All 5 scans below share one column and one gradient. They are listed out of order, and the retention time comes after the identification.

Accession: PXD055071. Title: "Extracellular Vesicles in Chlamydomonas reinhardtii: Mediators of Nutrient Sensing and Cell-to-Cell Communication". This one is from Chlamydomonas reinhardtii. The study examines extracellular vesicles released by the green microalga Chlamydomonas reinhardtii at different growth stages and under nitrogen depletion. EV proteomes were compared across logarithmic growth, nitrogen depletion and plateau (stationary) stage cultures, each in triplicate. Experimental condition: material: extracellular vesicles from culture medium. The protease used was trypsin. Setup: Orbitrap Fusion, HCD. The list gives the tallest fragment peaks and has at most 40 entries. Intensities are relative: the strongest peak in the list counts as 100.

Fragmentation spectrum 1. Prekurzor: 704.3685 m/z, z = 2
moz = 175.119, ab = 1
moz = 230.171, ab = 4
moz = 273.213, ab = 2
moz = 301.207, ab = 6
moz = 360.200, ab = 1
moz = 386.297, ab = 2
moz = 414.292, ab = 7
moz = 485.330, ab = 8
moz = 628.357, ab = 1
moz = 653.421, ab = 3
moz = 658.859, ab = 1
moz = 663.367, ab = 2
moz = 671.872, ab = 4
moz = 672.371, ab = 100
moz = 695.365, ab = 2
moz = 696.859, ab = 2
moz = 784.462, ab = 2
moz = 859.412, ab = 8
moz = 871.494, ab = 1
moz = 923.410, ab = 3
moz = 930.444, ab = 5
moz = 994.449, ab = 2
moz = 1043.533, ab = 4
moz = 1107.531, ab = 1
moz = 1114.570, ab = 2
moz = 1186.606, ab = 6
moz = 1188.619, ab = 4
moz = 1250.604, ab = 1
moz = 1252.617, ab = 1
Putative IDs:
1) (tmt)-AIAPAMSSM(ox)AGR (99%)
Matched peaks: y1 175.12, intact tag 230.17, a1 273.21, b1 301.21, a2 386.30, b2 414.29, b3 485.33, b5 653.42, prec-CH4SO^2 672.37, prec-H2O^2 695.37, b6 784.46, y9-CH4SO 859.41, b7 871.49, y9 923.41, y10-CH4SO 930.44, y10 994.45, y11-CH4SO 1043.53, y11 1107.53
Retention time: 13.6 min

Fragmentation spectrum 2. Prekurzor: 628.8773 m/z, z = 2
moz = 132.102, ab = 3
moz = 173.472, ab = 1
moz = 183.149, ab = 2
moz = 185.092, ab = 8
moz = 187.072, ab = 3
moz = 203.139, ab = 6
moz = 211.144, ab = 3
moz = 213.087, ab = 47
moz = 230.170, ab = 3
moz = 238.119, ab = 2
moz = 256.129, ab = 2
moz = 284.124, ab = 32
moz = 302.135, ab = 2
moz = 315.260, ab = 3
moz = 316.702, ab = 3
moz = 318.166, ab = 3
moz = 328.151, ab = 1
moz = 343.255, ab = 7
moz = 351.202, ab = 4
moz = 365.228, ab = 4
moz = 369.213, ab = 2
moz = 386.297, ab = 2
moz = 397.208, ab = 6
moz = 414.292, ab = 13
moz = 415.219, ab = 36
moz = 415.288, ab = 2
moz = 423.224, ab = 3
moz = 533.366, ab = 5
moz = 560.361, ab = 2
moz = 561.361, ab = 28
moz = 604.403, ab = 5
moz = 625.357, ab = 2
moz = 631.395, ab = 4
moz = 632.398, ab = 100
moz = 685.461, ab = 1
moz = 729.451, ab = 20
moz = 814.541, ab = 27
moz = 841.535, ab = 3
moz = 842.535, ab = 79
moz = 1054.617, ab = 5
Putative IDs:
1) (tmt)-LAFAPLPDAL (99%)
Matched peaks: y1 132.10, internal PL-CO 183.15, internal PD-CO 185.09, internal DA 187.07, y2 203.14, internal PL 211.14, internal PD 213.09, intact tag 230.17, internal PDA 284.12, a1 315.26, y3 318.17, b1 343.26, a2 386.30, y4-H2O 397.21, b2 414.29, y4 415.22, internal PLPD 423.22, a3 533.37, b3 561.36, a4 604.40, y6 625.36, b4 632.40, b5 729.45, a6 814.54, b6 842.54, b8 1054.62
Retention time: 37.0 min

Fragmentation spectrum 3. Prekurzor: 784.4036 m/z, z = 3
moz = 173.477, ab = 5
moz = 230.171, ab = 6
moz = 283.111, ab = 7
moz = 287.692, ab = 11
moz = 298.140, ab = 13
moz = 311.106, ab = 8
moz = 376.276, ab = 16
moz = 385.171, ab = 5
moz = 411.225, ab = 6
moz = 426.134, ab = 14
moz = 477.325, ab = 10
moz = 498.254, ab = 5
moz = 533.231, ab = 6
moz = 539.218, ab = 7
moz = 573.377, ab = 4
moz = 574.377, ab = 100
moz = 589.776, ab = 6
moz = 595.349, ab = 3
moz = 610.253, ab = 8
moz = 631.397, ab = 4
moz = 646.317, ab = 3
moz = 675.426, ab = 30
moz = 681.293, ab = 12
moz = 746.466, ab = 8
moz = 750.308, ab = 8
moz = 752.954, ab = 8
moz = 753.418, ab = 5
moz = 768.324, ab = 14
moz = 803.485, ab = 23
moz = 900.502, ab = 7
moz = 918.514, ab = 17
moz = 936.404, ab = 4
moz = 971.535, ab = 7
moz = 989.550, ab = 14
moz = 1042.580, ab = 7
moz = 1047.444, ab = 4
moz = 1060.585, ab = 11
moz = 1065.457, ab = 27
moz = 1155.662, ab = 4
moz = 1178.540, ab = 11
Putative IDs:
1) M(ox)YDLAASPAEILAADGATPTK(tmt) (99%)
Matched peaks: intact tag 230.17, a2 283.11, y3^2 287.69, internal PAE 298.14, b2 311.11, y1 376.28, internal SPAE 385.17, internal PAEI 411.23, b3 426.13, y2 477.33, b4 539.22, y3 574.38, internal PAEILA 595.35, b5 610.25, y4 675.43, b6 681.29, y5 746.47, b7-H2O 750.31, b7 768.32, y6 803.49, y7-H2O 900.50, y7 918.51, y8-H2O 971.54, y8 989.55, y9-H2O 1042.58, b10-H2O 1047.44, y9 1060.59, b10 1065.46, y10-H2O 1155.66, b11 1178.54
Retention time: 30.5 min

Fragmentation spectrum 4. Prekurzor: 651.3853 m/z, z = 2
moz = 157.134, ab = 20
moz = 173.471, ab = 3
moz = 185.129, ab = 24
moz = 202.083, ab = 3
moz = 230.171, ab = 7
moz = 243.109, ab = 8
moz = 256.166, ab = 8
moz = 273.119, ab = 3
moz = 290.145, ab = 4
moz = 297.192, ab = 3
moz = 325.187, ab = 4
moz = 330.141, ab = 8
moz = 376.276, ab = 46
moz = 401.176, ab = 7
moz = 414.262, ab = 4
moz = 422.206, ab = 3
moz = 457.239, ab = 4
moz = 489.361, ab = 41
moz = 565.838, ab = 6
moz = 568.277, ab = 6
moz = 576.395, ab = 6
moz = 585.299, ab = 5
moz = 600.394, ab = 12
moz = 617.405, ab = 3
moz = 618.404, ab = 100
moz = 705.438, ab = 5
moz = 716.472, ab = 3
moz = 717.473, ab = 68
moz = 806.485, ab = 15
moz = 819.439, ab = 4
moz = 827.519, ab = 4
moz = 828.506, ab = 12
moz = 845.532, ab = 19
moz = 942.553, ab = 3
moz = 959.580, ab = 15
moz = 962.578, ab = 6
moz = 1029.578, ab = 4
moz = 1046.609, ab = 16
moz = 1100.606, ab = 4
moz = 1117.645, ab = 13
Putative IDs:
1) AIASNQVEIK(tmt) (99%)
Matched peaks: a2 157.13, b2 185.13, internal SN 202.08, intact tag 230.17, internal NQ 243.11, b3 256.17, internal ASN 273.12, b4-H2O 325.19, internal SNQ 330.14, y1 376.28, internal ASNQ 401.18, y5-H2O^2 414.26, b5 457.24, y2 489.36, b6-NH3 568.28, b6 585.30, y3-H2O 600.39, y3 618.40, y4 717.47, y5-H2O 827.52, y5-NH3 828.51, y5 845.53, y6-NH3 942.55, y6 959.58, y7-NH3 1029.58, y7 1046.61, y8 1117.65
Retention time: 13.8 min

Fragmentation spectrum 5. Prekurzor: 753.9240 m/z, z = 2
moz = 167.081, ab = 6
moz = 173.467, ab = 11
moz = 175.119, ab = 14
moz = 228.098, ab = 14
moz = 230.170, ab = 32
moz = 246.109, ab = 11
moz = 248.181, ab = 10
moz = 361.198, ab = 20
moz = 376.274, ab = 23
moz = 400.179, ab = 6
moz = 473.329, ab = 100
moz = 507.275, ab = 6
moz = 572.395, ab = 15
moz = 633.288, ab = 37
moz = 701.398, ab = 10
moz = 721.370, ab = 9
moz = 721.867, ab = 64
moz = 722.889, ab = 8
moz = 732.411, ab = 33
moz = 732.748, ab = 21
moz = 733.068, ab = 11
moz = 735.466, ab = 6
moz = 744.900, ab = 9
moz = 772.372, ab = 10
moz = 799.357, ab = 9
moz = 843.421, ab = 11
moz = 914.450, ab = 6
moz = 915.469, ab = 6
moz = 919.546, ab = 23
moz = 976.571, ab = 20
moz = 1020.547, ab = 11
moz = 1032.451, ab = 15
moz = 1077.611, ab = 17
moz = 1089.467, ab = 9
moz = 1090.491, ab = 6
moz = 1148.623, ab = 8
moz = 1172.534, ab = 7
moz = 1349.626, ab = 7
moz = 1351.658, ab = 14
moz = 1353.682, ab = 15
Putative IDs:
1) SSALATGPSYVPK(tmt) (99%)
Matched peaks: b3-H2O 228.10, intact tag 230.17, b3 246.11, y1 376.27, y2 473.33, y3 572.40, y12-H2O^2 701.40, y4 735.47, b9 772.37, y6 919.55, y7 976.57, y8 1077.61
Retention time: 16.8 min